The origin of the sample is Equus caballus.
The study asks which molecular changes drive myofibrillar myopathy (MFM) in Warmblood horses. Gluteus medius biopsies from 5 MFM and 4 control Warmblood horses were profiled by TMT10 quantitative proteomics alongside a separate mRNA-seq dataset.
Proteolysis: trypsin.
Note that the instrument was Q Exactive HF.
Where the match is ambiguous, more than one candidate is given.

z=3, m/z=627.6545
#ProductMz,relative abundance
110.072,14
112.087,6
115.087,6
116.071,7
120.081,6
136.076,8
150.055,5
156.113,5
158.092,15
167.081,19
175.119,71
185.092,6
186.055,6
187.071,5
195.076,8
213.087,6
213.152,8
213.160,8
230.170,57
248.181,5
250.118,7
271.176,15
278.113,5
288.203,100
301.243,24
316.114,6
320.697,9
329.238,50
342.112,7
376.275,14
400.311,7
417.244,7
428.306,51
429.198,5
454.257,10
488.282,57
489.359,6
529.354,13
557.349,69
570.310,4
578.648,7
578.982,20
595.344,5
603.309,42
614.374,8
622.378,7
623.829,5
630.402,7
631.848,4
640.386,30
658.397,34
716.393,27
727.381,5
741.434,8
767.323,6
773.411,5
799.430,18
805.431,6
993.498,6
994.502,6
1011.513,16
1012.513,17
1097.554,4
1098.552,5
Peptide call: (tmt)-VVETM(ox)QTMLDAEIR, 90%; or (tmt)-VVETMQTM(ox)LDAEIR, 10%
Molecular formula: C76[13C]4H138N19[15N]O27S2
Calculated monoisotopic mass: 1879.9586 Da
Observed mass: 1879.942 Da
Order not shown by the fragments: Q6-M8
Ions assigned under the best match:
112.087 imm. R-NH3
158.092 y1-NH3
175.119 y1
187.071 DA internal
230.170 intact tag
271.176 y2-NH3
288.203 y2
301.243 a1
316.114 DAE internal
329.238 b1
400.311 a2
417.244 y3
428.306 b2
429.198 LDAE internal
488.282 y4
529.354 a3
557.349 b3
603.309 y5
630.402 a4
640.386 b4-H2O
658.397 b4
716.393 y6
741.434 b5-CH4SO
805.431 b5